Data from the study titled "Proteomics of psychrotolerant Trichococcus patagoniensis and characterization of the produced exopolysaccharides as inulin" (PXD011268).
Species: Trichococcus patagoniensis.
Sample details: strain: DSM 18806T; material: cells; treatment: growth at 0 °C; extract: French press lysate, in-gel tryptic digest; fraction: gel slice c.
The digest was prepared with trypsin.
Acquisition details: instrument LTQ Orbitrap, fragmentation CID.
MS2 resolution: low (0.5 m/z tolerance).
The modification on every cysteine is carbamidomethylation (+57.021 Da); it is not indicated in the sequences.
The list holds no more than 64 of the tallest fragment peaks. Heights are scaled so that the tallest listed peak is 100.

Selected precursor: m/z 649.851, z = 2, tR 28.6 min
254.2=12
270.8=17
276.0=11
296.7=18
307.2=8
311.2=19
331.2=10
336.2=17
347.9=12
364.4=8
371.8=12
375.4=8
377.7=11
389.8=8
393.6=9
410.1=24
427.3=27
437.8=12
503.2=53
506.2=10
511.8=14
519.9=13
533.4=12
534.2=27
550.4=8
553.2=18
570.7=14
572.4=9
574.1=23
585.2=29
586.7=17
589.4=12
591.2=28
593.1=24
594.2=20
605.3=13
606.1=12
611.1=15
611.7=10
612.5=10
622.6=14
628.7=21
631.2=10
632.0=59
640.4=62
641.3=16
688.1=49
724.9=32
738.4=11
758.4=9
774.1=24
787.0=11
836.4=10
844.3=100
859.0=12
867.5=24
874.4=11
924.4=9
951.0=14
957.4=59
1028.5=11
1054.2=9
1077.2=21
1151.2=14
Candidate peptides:
#1 GNVALGVNPLGCK | 99%
Modified residues: only the fixed ones
Elemental formula: C55H95N17O17S
Calculated mass: 1297.6813 Da
Backbone bonds with an ion: 7 of 12
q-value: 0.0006
Protein's organism: Trichococcus patagoniensis
Order not fixed by the main ion series: G1-V3, P9-G11, C12-K13
Peak assignments: 270.8 b3, 307.2 y2, 574.1 y5, 593.1 b7-H2O, 611.1 b7, 640.4 prec-H2O 2+, 688.1 y6, 724.9 b8, 787.0 y7, 844.3 y8, 957.4 y9, 1028.5 y10